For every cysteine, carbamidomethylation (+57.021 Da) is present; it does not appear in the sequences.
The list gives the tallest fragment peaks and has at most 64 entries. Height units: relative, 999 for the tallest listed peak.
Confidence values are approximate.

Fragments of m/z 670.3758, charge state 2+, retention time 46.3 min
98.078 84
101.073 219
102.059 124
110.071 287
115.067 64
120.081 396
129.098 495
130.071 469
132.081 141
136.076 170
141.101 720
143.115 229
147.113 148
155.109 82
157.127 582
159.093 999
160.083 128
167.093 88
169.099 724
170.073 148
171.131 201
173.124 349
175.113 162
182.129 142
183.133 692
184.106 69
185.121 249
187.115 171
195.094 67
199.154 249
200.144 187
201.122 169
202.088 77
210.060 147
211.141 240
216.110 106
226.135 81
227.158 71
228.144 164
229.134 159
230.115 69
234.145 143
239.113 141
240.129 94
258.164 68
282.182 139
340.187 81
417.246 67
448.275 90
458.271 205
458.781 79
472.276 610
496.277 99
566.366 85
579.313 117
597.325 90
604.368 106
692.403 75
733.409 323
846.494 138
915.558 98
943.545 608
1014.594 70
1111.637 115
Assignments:
147.113  y(1)
201.122  a(2)
234.145  y(2)
448.275  y(4)
472.276  y(8)++
597.325  b(11)++
604.368  y(5)
733.409  y(6)
846.494  y(7)
943.545  y(8)
1014.594  y(9)
1111.637  y(10)
Peptide: DLPAPIERTISK
Assignment confidence: 99%
Precursor mass error: -10.2 ppm
Backbone bonds with an ion: 9 of 11
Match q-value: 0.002
Residues the ladder does not order: D1-L2, T9-I10

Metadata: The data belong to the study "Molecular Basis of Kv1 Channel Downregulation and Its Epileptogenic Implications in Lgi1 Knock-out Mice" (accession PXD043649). The material is from Mus musculus. Sample conditions: extract: anti-Kv1.2 immunoprecipitate (CHAPS-solubilised). The digesting enzyme was trypsin. Spectra were acquired on Q Exactive.